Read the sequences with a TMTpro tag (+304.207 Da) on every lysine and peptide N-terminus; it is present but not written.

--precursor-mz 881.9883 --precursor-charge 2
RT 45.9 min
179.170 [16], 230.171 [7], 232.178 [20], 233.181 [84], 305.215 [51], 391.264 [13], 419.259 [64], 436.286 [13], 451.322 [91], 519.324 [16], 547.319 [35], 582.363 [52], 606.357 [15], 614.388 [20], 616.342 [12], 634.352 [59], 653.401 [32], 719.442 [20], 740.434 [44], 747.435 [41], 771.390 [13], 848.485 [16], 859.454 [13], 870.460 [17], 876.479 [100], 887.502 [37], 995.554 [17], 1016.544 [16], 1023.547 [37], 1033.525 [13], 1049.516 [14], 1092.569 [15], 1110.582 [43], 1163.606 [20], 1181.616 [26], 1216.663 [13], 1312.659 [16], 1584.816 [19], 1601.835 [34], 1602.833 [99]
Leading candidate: NQSLEFSAMK (99%)
Precursor mass error: +2.3 ppm
Matched intensity: 71%
Bonds covered: 9 of 9
Order taken from the database: none
Fragment matches:
tag ion 305.22
a1 391.26
b1 419.26
y1 451.32
a2 519.32
b2 547.32
y2 582.36
a3 606.36
b3-H2O 616.34
b3 634.35
y3 653.40
a4 719.44
y4 740.43
b4 747.44
a5 848.49
b5-NH3 859.45
b5 876.48
y5 887.50
a6 995.55
y6 1016.54
b6 1023.55
b7-H2O 1092.57
b7 1110.58
b8-H2O 1163.61
b8 1181.62
y8 1216.66
b9 1312.66

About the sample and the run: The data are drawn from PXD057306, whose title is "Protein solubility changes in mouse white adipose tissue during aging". Derived from Mus musculus. The sample: run type: fraction series; material: white adipose tissue; fraction: basic pH reverse phase fraction 34. The enzyme used for digestion was trypsin. Spectra were acquired by HCD fragmentation; the instrument was Q Exactive HF.